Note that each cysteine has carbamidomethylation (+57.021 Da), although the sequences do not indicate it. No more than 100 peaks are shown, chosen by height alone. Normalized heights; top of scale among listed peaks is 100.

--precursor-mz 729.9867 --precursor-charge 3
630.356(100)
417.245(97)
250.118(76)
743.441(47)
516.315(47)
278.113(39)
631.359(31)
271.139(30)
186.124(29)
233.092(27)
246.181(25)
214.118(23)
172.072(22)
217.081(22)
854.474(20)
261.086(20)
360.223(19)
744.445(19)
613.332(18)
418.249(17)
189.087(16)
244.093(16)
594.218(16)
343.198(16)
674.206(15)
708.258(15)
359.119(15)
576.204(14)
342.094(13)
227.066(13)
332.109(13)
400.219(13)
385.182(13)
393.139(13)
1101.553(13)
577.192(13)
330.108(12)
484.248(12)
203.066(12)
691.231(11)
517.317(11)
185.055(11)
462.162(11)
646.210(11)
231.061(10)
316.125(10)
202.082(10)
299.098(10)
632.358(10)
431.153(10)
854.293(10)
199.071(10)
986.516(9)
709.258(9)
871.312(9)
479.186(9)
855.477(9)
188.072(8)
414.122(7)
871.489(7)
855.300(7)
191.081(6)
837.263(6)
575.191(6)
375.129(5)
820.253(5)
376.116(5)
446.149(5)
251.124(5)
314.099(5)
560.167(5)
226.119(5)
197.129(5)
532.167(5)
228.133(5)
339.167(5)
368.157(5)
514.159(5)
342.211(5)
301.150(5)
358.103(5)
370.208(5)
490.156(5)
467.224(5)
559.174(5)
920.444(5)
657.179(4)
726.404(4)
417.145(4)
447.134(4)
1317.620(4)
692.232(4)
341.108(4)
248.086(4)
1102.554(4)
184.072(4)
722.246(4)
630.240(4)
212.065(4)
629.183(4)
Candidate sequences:
1. NYDSNNYSEDDQINVGNVK (99%)
Mods: none
Monoisotopic mass: 2186.9352 Da
Error: +1.4 ppm
Share of listed intensity explained: 81%
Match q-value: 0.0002
Source protein: Methanol dehydrogenase (Cytochrome) large subunit apoprotein (SAMN04488557_2193, A0A1I7NHC5)
Measured neutral mass: 2186.938 Da
Residues the ladder does not order: N1-Y2, S4-N5, S8-E9, V18-K19
Peak annotations: 246.181 (y2); 360.223 (y3); 417.245 (y4); 516.315 (y5); 630.356 (y6); 743.441 (y7); 871.489 (y8); 986.516 (y9); 1101.553 (y10); 1317.620 (y12); 278.113 (b2); 393.139 (b3); 594.218 (b5); 708.258 (b6); 871.312 (b7); 342.211 (y3-H2O); 343.198 (y3-NH3); 400.219 (y4-NH3); 613.332 (y6-NH3); 854.474 (y8-NH3); 261.086 (b2-NH3); 375.129 (b3-H2O); 376.116 (b3-NH3); 462.162 (b4-H2O); 576.204 (b5-H2O); 577.192 (b5-NH3); 691.231 (b6-NH3); 854.293 (b7-NH3); 250.118 (a2); 172.072 (int. GN); 184.072 (int. SN-H2O); 185.055 (int. DS-H2O); 186.124 (int. NV-CO); 189.087 (int. SE-CO); 199.071 (int. SE-H2O); 202.082 (int. SN); 203.066 (int. DS); 214.118 (int. NV); 217.081 (int. SE); 228.133 (int. IN); 231.061 (int. DD); 244.093 (int. DQ); 271.139 (int. NVG); 314.099 (int. SED-H2O); 316.125 (int. SNN); 332.109 (int. SED); 359.119 (int. DDQ); 370.208 (int. VGNV); 385.182 (int. NVGN); 431.153 (int. DSNN); 447.134 (int. SEDD); 479.186 (int. SNNY); 251.124 (a2 isotope); 418.249 (y4 isotope); 517.317 (y5 isotope); 631.359 (y6 isotope); 632.358 (y6 2nd isotope); 692.232 (b6-NH3 isotope); 709.258 (b6 isotope); 744.445 (y7 isotope); 855.300 (b7-NH3 isotope); 855.477 (y8-NH3 isotope); 1102.554 (y10 isotope)

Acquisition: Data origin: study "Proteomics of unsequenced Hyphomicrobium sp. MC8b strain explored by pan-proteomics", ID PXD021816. Source species: Hyphomicrobium sp. MC8b. Digestion of the proteins employed trypsin. Run on Q Exactive HF.